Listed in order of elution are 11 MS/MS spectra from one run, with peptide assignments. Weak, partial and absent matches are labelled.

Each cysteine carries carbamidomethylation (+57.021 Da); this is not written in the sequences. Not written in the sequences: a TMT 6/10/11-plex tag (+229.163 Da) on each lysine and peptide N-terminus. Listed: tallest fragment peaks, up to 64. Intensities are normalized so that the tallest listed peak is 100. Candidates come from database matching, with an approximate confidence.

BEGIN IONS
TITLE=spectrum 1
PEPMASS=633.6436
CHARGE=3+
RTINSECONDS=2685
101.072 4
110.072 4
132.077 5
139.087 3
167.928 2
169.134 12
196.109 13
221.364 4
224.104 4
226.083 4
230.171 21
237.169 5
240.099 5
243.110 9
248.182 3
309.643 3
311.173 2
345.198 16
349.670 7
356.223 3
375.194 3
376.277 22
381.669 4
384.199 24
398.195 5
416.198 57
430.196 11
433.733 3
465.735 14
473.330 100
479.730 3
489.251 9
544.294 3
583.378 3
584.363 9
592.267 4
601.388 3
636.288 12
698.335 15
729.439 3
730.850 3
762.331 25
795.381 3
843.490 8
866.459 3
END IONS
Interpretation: N[+0.9840]GS[+79.9663]M[+15.9949]GSPVNQQPK (confidence 65%); else another sequence or form (confidence 35%)
Marked peaks: 376.277 is y1 | 473.330 is y2 | 237.169 is y2^2 | 601.388 is y3 | 843.490 is y5 | 345.198 is b1 | 583.378 is y3-H2O | 584.363 is y3-NH3 | 762.331 is b6-H3PO4 | 311.173 is internal PVN | 101.072 is imm Q | 230.171 is tag ion

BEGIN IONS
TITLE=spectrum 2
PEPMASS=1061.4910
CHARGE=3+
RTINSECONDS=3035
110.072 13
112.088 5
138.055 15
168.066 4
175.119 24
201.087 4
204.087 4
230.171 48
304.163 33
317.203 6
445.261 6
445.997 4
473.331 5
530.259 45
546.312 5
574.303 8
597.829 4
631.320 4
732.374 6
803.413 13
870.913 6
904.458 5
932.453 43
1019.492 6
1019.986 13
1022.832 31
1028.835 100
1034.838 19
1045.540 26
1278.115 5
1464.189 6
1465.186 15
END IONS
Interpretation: SQEGTAEIPAECQEEHSKT[+79.9663]PEER as its M+2 isotope (confidence 80%); else SQEGTAEIPAECQEEHS[+79.9663]KTPEER as its M+2 isotope (confidence 20%)
Protein's organism: Mus musculus
Marked peaks, taking the likeliest candidate: 175.119 is y1 | 304.163 is y2 | 530.259 is y4 | 317.203 is b1 | 445.261 is b2 | 574.303 is b3 | 631.320 is b4 | 732.374 is b5 | 803.413 is b6 | 932.453 is b7 | 1045.540 is b8 | 597.829 is y8-H3PO4^2 | 870.913 is y12-H3PO4^2 | 1019.492 is y15-H3PO4^2 | 546.312 is a3 | 904.458 is a7 | 201.087 is internal AE | 110.072 is imm H | 112.088 is imm R-NH3 | 230.171 is tag ion | 1019.986 is y15-H3PO4^2 iso1

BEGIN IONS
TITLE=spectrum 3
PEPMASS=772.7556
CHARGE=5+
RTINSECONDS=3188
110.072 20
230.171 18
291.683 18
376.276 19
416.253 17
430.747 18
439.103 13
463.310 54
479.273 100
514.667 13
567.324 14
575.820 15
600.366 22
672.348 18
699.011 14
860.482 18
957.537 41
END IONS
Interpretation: EKDTDSTGS[+79.9663]PDRDGM[+15.9949]QPS[+79.9663]PHEPPYHSK as its M+1 isotope (confidence 25%); else EKDTDS[+79.9663]TGSPDRDGM[+15.9949]QPS[+79.9663]PHEPPYHSK as its M+1 isotope (confidence 5%); else EKDTDS[+79.9663]TGS[+79.9663]PDRDGM[+15.9949]QPSPHEPPYHSK as its M+1 isotope (confidence 5%); else EKDT[+79.9663]DSTGSPDRDGM[+15.9949]QPS[+79.9663]PHEPPYHSK as its M+1 isotope (confidence 5%); else another sequence or form (confidence 60%)
Marked peaks, taking the likeliest candidate: 376.276 is y1 | 463.310 is y2 | 600.366 is y3 | 860.482 is y5 | 430.747 is y5^2 | 957.537 is y6 | 479.273 is y6^2 | 416.253 is b3^2 | 291.683 is y3-H2O^2 | 110.072 is imm H | 230.171 is tag ion

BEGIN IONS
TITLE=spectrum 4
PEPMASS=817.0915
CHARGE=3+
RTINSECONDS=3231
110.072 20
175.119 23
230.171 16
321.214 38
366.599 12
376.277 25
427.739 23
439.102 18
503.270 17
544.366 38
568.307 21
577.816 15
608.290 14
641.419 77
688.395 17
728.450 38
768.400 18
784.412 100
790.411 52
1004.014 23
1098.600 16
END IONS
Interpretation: RSSQPS[+79.9663]PTTVPASDSPPAK as its M+1 isotope (confidence 85%); else another sequence or form (confidence 15%)
Elemental formula: C96[13C]8H173N26[15N]2O37P; Monoisotopic mass: 2447.2463 Da; Intensity explained: 46%; Protein's organism: Mus musculus; Residues whose order the peaks leave open: R1-Q4, P5-V10, P11-D14, P17-A18
Marked peaks: 376.277 is y1 | 544.366 is y3 | 641.419 is y4 | 321.214 is y4^2 | 728.450 is y5 | 1098.600 is y9 | 688.395 is b4 | 427.739 is b6-H3PO4^2 | 230.171 is tag ion

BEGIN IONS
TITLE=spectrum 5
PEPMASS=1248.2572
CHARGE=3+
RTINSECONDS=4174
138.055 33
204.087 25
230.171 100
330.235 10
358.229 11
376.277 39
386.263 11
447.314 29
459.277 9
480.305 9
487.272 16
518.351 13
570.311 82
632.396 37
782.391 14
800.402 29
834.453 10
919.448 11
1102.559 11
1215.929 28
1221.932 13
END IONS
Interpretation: QET[+79.9663]PDHPKEGASSSEPNVSDYNSDNAAK as its M+1 isotope (confidence 85%); else another sequence or form (confidence 15%)
Elemental formula: C145[13C]12H245N39[15N]3O61P; Monoisotopic mass: 3740.7412 Da; Intensity explained: 71%; Protein's organism: Mus musculus; Residues whose order the peaks leave open: T3-N22, S23-D24
Marked peaks: 376.277 is y1 | 447.314 is y2 | 518.351 is y3 | 632.396 is y4 | 834.453 is y6 | 358.229 is b1 | 487.272 is b2 | 570.311 is b3-H3PO4 | 782.391 is b5-H3PO4 | 919.448 is b6-H3PO4 | 330.235 is a1 | 459.277 is a2 | 230.171 is tag ion

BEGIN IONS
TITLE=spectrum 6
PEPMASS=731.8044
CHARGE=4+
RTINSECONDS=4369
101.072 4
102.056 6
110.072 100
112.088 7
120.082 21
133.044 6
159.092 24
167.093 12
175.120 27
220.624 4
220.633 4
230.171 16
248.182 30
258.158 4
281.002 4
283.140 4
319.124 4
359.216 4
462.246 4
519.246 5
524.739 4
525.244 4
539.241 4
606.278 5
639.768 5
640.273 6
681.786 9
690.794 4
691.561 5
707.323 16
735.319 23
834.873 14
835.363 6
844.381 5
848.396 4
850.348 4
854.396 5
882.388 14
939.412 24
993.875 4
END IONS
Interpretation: ECSEFGHSDTCWM[+15.9949]PGQSS[+79.9663]PSRR as its M+1 isotope (confidence 60%); else ECSEFGHSDTCWM[+15.9949]PGQS[+79.9663]SPSRR as its M+1 isotope (confidence 20%); else ECSEFGHSDT[+79.9663]CWM[+15.9949]PGQSSPSRR as its M+1 isotope (confidence 5%); else another sequence or form (confidence 15%)
Protein's organism: Mus musculus
Marked peaks, taking the likeliest candidate: 175.120 is y1 | 258.158 is y4^2 | 359.216 is b1 | 519.246 is b2 | 606.278 is b3 | 735.319 is b4 | 882.388 is b5 | 939.412 is b6 | 639.768 is b9^2 | 707.323 is a4 | 854.396 is a5 | 283.140 is internal PGQ | 101.072 is imm Q | 102.056 is imm E | 110.072 is imm H | 112.088 is imm R-NH3 | 120.082 is imm F | 133.044 is imm C(cam) | 159.092 is imm W | 230.171 is tag ion | 640.273 is b9^2 iso1

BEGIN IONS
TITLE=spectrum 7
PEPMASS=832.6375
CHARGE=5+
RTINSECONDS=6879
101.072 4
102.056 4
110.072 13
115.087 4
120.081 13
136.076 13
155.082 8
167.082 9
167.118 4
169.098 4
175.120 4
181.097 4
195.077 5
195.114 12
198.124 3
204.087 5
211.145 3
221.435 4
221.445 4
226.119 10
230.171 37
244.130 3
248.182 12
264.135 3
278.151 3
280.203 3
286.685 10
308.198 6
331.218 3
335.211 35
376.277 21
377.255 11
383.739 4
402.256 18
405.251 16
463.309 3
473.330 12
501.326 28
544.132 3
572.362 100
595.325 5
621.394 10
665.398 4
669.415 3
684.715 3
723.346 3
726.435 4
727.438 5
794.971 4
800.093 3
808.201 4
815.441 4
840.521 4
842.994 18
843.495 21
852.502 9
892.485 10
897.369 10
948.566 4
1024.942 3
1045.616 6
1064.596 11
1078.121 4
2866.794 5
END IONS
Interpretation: TAVAPPPLPGANNSGSET[+79.9663]PPPLPPKS[+79.9663]PSFQTQK as its M+2 isotope (confidence 55%); else TAVAPPPLPGANNS[+79.9663]GSETPPPLPPKS[+79.9663]PSFQTQK as its M+2 isotope (confidence 15%); else TAVAPPPLPGANNSGS[+79.9663]ETPPPLPPKS[+79.9663]PSFQTQK as its M+2 isotope (confidence 15%); else another sequence or form (confidence 15%)
Protein's organism: Mus musculus
Marked peaks, taking the likeliest candidate: 376.277 is y1 | 1064.596 is y7 | 331.218 is b1 | 402.256 is b2 | 501.326 is b3 | 572.362 is b4 | 669.415 is b5 | 842.994 is y11-H3PO4^2 | 473.330 is a3 | 226.119 is internal PGA | 308.198 is internal PPL | 405.251 is internal PPPL | 101.072 is imm Q | 102.056 is imm E | 120.081 is imm F | 230.171 is tag ion | 843.495 is y11-H3PO4^2 iso1

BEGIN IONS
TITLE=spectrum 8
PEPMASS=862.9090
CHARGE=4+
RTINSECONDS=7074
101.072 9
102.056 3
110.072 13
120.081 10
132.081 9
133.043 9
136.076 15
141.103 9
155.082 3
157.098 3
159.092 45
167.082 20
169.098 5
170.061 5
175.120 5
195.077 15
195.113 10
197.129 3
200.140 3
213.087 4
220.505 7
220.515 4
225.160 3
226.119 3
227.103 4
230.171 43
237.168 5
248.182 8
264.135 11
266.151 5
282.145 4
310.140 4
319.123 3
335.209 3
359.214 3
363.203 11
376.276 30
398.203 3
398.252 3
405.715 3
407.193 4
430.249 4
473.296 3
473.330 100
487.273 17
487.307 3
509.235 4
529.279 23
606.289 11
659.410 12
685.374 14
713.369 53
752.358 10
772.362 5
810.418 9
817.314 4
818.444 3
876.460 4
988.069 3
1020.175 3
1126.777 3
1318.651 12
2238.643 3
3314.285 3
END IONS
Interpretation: EAGPEPPPDAQPS[+79.9663]PPPAPPSCWGCWPK as its M+1 isotope (confidence 90%)
Elemental formula: C147[13C]8H226N35[15N]2O46PS2; Monoisotopic mass: 3446.5871 Da; Intensity explained: 71%; Protein's organism: Mus musculus; Residues whose order the peaks leave open: P4-E5, P7-Q11, P12-A17, P18-W22, G23-C24
Marked peaks: 376.276 is y1 | 473.330 is y2 | 237.168 is y2^2 | 659.410 is y3 | 876.460 is y5 | 752.358 is y10^2 | 359.214 is b1 | 430.249 is b2 | 487.273 is b3 | 713.369 is b5 | 810.418 is b6 | 1318.651 is b11 | 685.374 is a5 | 141.103 is internal PA-CO | 155.082 is internal GP | 169.098 is internal PA | 195.113 is internal PP | 213.087 is internal PD | 226.119 is internal QP | 227.103 is internal PE | 264.135 is internal PPS-H2O | 266.151 is internal PPA | 282.145 is internal PPS | 310.140 is internal PPD | 363.203 is internal PPPA | 407.193 is internal PPPD | 509.235 is internal PPDAQ | 606.289 is internal PPPDAQ | 101.072 is imm Q | 102.056 is imm E | 133.043 is imm C(cam) | 159.092 is imm W | 230.171 is tag ion

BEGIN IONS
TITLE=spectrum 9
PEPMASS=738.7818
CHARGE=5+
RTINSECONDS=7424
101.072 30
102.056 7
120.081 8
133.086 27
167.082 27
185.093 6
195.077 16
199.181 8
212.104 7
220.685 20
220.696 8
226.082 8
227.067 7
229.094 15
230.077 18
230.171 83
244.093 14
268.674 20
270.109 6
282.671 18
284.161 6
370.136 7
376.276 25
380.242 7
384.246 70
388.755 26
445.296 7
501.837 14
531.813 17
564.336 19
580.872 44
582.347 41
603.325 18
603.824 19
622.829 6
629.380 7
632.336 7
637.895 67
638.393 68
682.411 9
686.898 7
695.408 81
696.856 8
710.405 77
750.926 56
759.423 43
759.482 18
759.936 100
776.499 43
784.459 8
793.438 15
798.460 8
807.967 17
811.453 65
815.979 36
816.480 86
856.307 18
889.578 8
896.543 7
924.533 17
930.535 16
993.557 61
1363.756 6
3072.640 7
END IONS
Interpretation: PGPTQTLS[+79.9663]PN[+0.9840]GENNNDIIQDNGTIIPFRK (confidence 70%); else PGPTQTLS[+79.9663]PNGENNNDIIQDNGTIIPFRK as its M+1 isotope (confidence 10%); else another sequence or form (confidence 20%)
Marked peaks, taking the likeliest candidate: 376.276 is y1 | 776.499 is y4 | 388.755 is y4^2 | 889.578 is y5 | 445.296 is y5^2 | 501.837 is y6^2 | 580.872 is y8^2 | 637.895 is y9^2 | 695.408 is y10^2 | 815.979 is y12^2 | 384.246 is b2 | 582.347 is b4 | 710.405 is b5 | 811.453 is b6 | 924.533 is b7 | 380.242 is y4-NH3^2 | 629.380 is y9-NH3^2 | 686.898 is y10-NH3^2 | 750.926 is y11-NH3^2 | 564.336 is b4-H2O | 793.438 is b6-H2O | 993.557 is b8-H3PO4 | 682.411 is a5 | 896.543 is a7 | 226.082 is internal EN-H2O | 229.094 is internal NN | 230.077 is internal ND | 244.093 is internal EN | 270.109 is internal PN[+0.9840]G | 101.072 is imm Q | 102.056 is imm E | 120.081 is imm F | 230.171 is tag ion | 638.393 is y9^2 iso1

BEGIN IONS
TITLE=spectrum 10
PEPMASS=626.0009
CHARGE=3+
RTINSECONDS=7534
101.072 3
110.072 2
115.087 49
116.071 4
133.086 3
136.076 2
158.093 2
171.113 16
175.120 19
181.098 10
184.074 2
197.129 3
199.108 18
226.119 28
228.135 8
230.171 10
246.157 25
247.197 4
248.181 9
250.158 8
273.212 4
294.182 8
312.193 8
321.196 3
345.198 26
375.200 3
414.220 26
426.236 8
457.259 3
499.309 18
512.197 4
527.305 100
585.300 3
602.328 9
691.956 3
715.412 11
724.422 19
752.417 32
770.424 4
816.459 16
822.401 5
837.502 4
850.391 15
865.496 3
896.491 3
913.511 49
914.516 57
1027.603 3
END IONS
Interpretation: N[+0.9840]S[+79.9663]LPQIPTLNLEAR (confidence 90%)
Elemental formula: C76[13C]4H136N20[15N]O28P; Monoisotopic mass: 1874.9706 Da; Intensity explained: 78%; Protein's organism: Mus musculus; Residues whose order the peaks leave open: L3-Q5, N10-L11
Marked peaks: 175.120 is y1 | 246.157 is y2 | 375.200 is y3 | 602.328 is y5 | 715.412 is y6 | 816.459 is y7 | 913.511 is y8 | 457.259 is y8^2 | 345.198 is b1 | 512.197 is b2 | 850.391 is b5 | 158.093 is y1-NH3 | 585.300 is y5-NH3 | 896.491 is y8-NH3 | 414.220 is b2-H3PO4 | 527.305 is b3-H3PO4 | 752.417 is b5-H3PO4 | 865.496 is b6-H3PO4 | 822.401 is a5 | 171.113 is internal PT-CO | 181.098 is internal PT-H2O | 199.108 is internal PT | 226.119 is internal PQ | 228.135 is internal LN | 294.182 is internal IPT-H2O | 312.193 is internal IPT | 426.236 is internal PTLN | 101.072 is imm Q | 230.171 is tag ion | 914.516 is y8 iso1

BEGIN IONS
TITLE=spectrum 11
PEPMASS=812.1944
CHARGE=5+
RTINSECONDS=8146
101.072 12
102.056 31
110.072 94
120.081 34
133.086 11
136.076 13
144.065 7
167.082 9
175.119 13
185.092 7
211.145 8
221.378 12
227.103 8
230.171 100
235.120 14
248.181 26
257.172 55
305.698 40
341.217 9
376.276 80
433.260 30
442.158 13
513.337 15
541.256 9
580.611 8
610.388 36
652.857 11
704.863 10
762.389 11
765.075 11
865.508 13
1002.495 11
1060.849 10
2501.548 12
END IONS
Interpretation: FRT[+79.9663]PSELHNDNFSLSTIAEGSHPNDDPSAPHK as its M+1 isotope (confidence 25%); else FRT[+79.9663]PSELHNDN[+0.9840]FSLSTIAEGSHPNDDPSAPHK (confidence 10%); else FRTPS[+79.9663]ELHNDNFSLSTIAEGSHPNDDPSAPHK as its M+1 isotope (confidence 10%); else another sequence or form (confidence 55%)
Marked peaks, taking the likeliest candidate: 376.276 is y1 | 513.337 is y2 | 257.172 is y2^2 | 610.388 is y3 | 305.698 is y3^2 | 341.217 is y4^2 | 865.508 is y6 | 433.260 is y6^2 | 704.863 is b10-H3PO4^2 | 167.082 is internal PS-H2O | 185.092 is internal PS | 235.120 is internal HP | 442.158 is internal PNDD | 102.056 is imm E | 110.072 is imm H | 120.081 is imm F | 230.171 is tag ion

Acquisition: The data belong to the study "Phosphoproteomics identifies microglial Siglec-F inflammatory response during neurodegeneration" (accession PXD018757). The sample is from Mus musculus. The enzyme used for digestion was trypsin. The peptide ions were fragmented by HCD.